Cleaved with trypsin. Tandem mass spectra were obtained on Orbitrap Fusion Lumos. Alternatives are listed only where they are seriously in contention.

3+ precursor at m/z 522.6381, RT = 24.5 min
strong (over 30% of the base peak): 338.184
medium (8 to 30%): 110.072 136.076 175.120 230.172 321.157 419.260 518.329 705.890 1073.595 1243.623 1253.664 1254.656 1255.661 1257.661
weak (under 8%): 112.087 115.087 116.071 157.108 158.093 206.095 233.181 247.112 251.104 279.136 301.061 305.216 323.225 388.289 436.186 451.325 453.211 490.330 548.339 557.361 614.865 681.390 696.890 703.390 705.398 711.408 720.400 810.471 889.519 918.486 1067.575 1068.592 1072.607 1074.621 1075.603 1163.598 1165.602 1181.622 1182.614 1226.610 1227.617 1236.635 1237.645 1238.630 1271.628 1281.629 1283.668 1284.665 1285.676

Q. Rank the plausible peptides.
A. (+304.21)-NVYK(+304.21)DYR (0.99)

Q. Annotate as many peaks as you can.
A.
| m/z | ion |
|---|---|
| 338.184 | y2 |
| 136.076 | Imm-Y |
| 175.120 | y1 |
| 419.260 | b1 |
| 518.329 | b2 |
| 321.157 | y2-NH3 |
| 305.216 | cleaved tag |
| 158.093 | y1-NH3 |
| 614.865 | b5++ |
| 681.390 | b3 |
| 112.087 | Imm-R-NH3 |
| 711.408 | int(YK(+304.21)D) |
| 548.339 | int(K(+304.21)D) |
| 490.330 | a2 |
| 453.211 | y3 |
| 157.108 | y1-H2O |
| 436.186 | y3-NH3 |
| 810.471 | int(VYK(+304.21)D) |

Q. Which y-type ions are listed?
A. y1, y2 and y3.

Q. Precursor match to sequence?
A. Error in ppm: +4.2 (calculated m/z 522.6359).